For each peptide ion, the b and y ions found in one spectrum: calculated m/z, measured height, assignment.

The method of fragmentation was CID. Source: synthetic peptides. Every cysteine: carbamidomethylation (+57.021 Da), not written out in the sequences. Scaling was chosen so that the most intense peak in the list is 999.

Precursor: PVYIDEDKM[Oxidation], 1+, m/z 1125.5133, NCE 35
360.192 = 50 b3, 409.175 = 20 y3, 473.276 = 70 b4, 538.218 = 80 y4
588.303 = 150 b5, 653.245 = 120 y5, 717.345 = 190 b6, 766.329 = 90 y6
832.372 = 739 b7, 929.392 = 220 y7, 960.467 = 999 b8

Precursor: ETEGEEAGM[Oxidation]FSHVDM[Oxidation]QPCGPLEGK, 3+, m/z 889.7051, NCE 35
300.671 = 10 y6++, 333.177 = 20 y3, 417.162 = 20 b4, 429.213 = 120 y8++
446.261 = 20 y4, 493.242 = 20 y9++, 543.314 = 50 y5, 546.204 = 50 b5
566.760 = 40 y10++, 600.335 = 90 y6, 624.273 = 20 y11++, 661.254 = 30 b12++
673.808 = 30 y12++, 675.247 = 50 b6, 710.788 = 50 b13++, 742.337 = 140 y13++
746.284 = 70 b7, 760.366 = 70 y7, 768.301 = 40 b14++, 785.853 = 160 y14++
803.305 = 40 b8, 841.819 = 50 b15++, 857.419 = 999 y8, 859.387 = 340 y15++
905.848 = 60 b16++, 932.905 = 130 y16++, 950.341 = 20 b9, 954.375 = 50 b17++
961.416 = 759 y17++, 985.477 = 40 y9, 996.934 = 629 y18++, 1034.390 = 40 b18++
1061.456 = 719 y19++, 1062.901 = 130 b19++, 1097.409 = 30 b10, 1125.977 = 110 y20++
1132.513 = 70 y10, 1154.488 = 390 y21++, 1167.969 = 70 b21++, 1184.441 = 50 b11
1219.009 = 260 y22++, 1232.490 = 210 b22++, 1247.539 = 40 y11, 1261.001 = 20 b23++
1269.533 = 10 y23++, 1321.500 = 20 b12, 1346.608 = 20 y12, 1420.568 = 20 b13
1535.595 = 10 b14, 1810.689 = 10 b16

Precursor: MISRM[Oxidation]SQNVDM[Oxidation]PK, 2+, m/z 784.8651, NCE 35
244.166 = 90 y2, 245.132 = 20 b2, 391.201 = 460 y3, 488.265 = 40 b4
506.228 = 70 y4, 541.236 = 30 y9++, 605.296 = 40 y5, 619.287 = 20 y10++
635.300 = 40 b5, 663.286 = 70 b11++, 711.812 = 70 b12++, 719.339 = 50 y6
722.332 = 130 b6, 847.398 = 10 y7, 850.391 = 80 b7, 934.430 = 30 y8
964.434 = 80 b8, 1063.502 = 130 b9, 1081.465 = 30 y9, 1178.529 = 999 b10
1325.565 = 290 b11

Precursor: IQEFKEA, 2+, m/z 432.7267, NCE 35
219.098 = 10 y2, 242.150 = 450 b2, 347.193 = 40 y3, 371.193 = 110 b3
376.185 = 120 y6++, 388.203 = 150 b6++, 494.261 = 150 y4, 518.261 = 30 b4
623.304 = 999 y5, 646.356 = 30 b5, 751.362 = 80 y6, 775.398 = 40 b6

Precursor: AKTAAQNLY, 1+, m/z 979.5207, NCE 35
372.224 = 30 b4, 409.208 = 20 y3, 443.261 = 60 b5, 537.267 = 60 y4
571.320 = 180 b6, 608.304 = 40 y5, 679.341 = 30 y6, 685.363 = 210 b7
780.389 = 360 y7, 798.447 = 999 b8, 908.484 = 20 y8

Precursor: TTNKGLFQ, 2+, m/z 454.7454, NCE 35
147.076 = 80 y1, 203.103 = 100 b2, 294.145 = 180 y2, 308.177 = 10 b6++
353.698 = 10 y6++, 381.711 = 90 b7++, 404.222 = 70 y7++, 407.229 = 10 y3
445.241 = 999 b4, 464.250 = 30 y4, 592.345 = 20 y5, 615.346 = 140 b6
706.388 = 310 y6, 762.414 = 260 b7, 807.436 = 10 y7

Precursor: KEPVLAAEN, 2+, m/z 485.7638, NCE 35
227.637 = 90 b4++, 258.145 = 80 b2, 262.103 = 190 y2, 319.697 = 20 b6++
333.140 = 460 y3, 355.198 = 90 b3, 404.178 = 649 y4, 419.737 = 140 b8++
454.266 = 460 b4, 517.262 = 440 y5, 567.350 = 959 b5, 616.330 = 30 y6
638.387 = 919 b6, 709.424 = 579 b7, 713.383 = 360 y7, 838.467 = 999 b8
842.425 = 10 y8

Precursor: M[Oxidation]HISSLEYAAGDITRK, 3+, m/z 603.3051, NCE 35
199.596 = 20 b3++, 259.176 = 50 y4++, 285.102 = 150 b2, 303.214 = 30 y2
316.690 = 50 y5++, 343.171 = 20 b6++, 345.201 = 70 y6++, 380.719 = 140 y7++
398.186 = 180 b3, 404.262 = 70 y3, 407.692 = 30 b7++, 416.238 = 140 y8++
485.218 = 80 b4, 489.223 = 180 b8++, 497.769 = 180 y9++, 517.346 = 140 y4
524.742 = 160 b9++, 560.261 = 170 b10++, 562.291 = 50 y10++, 572.250 = 180 b5
588.771 = 40 b11++, 632.373 = 90 y5, 646.285 = 50 b12++, 662.349 = 110 y12++
685.334 = 40 b6, 689.394 = 330 y6, 702.827 = 160 b13++, 705.865 = 859 y13++
753.351 = 40 b14++, 760.431 = 290 y7, 762.407 = 999 y14++, 814.376 = 250 b7
831.468 = 250 y8, 977.440 = 100 b8, 994.532 = 50 y9, 1048.477 = 40 b9
1119.514 = 20 b10, 1291.562 = 30 b12

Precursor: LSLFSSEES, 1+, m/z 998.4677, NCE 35
451.167 = 60 y4, 461.276 = 50 b4, 538.199 = 110 y5, 635.340 = 40 b6
685.268 = 160 y6, 764.383 = 440 b7, 798.352 = 170 y7, 885.384 = 40 y8
893.425 = 999 b8

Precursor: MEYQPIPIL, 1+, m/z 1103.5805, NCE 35
342.239 = 80 y3, 424.154 = 30 b3, 552.376 = 370 y5, 649.265 = 40 b5
680.434 = 30 y6, 762.349 = 999 b6, 843.497 = 30 y7, 859.402 = 20 b7
972.540 = 380 y8

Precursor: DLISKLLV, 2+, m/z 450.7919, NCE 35
229.118 = 579 b2, 231.170 = 40 y2, 336.736 = 110 y6++, 342.202 = 440 b3
344.254 = 30 y3, 392.252 = 120 b7++, 393.278 = 30 y7++, 429.234 = 100 b4
472.349 = 60 y4, 557.329 = 20 b5, 559.381 = 859 y5, 670.413 = 80 b6
672.465 = 999 y6, 783.497 = 390 b7

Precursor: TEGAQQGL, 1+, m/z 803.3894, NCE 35
231.098 = 11 b2, 288.119 = 90 b3, 317.182 = 90 y3, 359.156 = 168 b4
445.241 = 314 y4, 487.215 = 494 b5, 516.278 = 135 y5, 573.299 = 618 y6
615.273 = 999 b6, 672.295 = 550 b7, 702.342 = 67 y7

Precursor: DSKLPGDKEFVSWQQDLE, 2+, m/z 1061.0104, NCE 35
331.161 = 30 b3, 444.245 = 280 b4, 485.746 = 50 b9++, 504.230 = 90 y4
541.298 = 30 b5, 559.280 = 10 b10++, 598.320 = 40 b6, 608.814 = 10 b11++
632.289 = 80 y5, 652.330 = 20 b12++, 713.346 = 140 b7, 745.370 = 20 b13++
762.354 = 10 y12++, 790.865 = 10 y13++, 809.399 = 50 b14++, 818.368 = 90 y6
839.391 = 140 y14++, 841.441 = 80 b8, 873.428 = 240 b15++, 895.933 = 110 y15++
905.400 = 220 y7, 930.942 = 549 b16++, 959.981 = 120 y16++, 970.484 = 100 b9
987.484 = 420 b17++, 1003.497 = 999 y17++, 1004.468 = 150 y8, 1117.552 = 170 b10
1151.537 = 70 y9, 1216.621 = 819 b11, 1280.579 = 30 y10, 1303.653 = 200 b12
1408.674 = 290 y11, 1489.732 = 230 b13, 1523.701 = 20 y12, 1580.723 = 40 y13
1617.791 = 170 b14, 1677.776 = 839 y14, 1790.859 = 80 y15